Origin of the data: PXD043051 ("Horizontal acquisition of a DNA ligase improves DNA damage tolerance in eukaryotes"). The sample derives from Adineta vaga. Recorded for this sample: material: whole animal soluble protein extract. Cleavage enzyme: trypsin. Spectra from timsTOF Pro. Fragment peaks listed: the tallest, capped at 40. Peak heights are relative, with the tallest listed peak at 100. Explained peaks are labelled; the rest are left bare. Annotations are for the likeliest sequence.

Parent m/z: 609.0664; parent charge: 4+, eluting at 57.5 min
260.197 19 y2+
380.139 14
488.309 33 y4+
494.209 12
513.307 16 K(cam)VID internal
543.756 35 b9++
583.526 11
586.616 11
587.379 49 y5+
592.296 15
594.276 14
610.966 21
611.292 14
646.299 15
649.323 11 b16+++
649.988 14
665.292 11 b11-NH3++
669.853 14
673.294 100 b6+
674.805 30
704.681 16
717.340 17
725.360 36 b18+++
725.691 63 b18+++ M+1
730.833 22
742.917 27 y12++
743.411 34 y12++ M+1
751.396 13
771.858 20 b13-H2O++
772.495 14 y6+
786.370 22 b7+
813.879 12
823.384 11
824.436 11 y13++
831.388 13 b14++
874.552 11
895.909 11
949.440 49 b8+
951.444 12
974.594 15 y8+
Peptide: TREGNDLYHEMITTK(cam)VIDLK, 0.40